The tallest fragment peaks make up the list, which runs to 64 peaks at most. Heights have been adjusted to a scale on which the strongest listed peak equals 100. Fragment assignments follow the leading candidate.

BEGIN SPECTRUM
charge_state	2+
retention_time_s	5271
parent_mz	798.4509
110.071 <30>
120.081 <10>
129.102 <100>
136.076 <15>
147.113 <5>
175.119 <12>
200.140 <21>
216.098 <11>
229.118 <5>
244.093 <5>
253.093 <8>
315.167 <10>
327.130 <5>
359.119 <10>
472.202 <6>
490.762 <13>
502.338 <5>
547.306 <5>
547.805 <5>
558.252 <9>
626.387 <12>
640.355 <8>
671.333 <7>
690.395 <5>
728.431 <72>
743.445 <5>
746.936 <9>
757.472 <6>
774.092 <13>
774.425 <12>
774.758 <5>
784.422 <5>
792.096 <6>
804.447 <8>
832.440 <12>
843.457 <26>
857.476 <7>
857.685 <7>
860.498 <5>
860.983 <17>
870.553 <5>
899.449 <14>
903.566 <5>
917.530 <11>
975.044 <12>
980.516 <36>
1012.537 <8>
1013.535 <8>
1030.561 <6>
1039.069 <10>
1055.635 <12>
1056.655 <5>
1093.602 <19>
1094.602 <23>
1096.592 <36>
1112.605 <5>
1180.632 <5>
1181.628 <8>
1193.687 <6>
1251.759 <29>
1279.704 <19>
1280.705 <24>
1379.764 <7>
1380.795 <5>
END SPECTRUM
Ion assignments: y_1 = 175.119, b_2 = 216.098, b_3-H2O = 327.130, y_11 2+ = 626.387, y_6 = 757.472, y_7 = 870.553, y_9 = 1055.635, y_11 = 1251.759, y_12 = 1380.795
Best match: NTEPVGQLWLGLLR
P(correct): 0.90
Modifications: none; Monoisotopic mass: 1594.8831 Da; Precursor error: +2.6 ppm; Intensity explained: 11%; Backbone bonds with an ion: 6 of 13; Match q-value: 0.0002; Residues the ladder does not order: N1-T2, P4-V5, G6-Q7, W9-L13
Further peaks fit a co-eluting peptide: AKDQDILDLVSVLHDPETLLR (3+), giving b_2 = 200.140, b_3 = 315.167, y_4 = 502.338, b_5 = 558.252, b_6 = 671.333, y_6 = 728.431, b_7 = 784.422, y_7 = 843.457, b_8 = 899.449, y_8 = 980.516, b_9 = 1012.537, y_9 = 1093.602, y_11 = 1279.704

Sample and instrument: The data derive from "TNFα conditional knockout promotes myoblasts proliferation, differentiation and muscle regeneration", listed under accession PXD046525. The origin of the sample is Mus musculus. Conditions of this sample: material: primary myoblasts; genotype: floxed control (Tnf flox); time: 2 days differentiation; extract: cytoplasmic protein fraction. The digestion used trypsin. The instrument in this experiment was Orbitrap Exploris 480; ions were fragmented by HCD.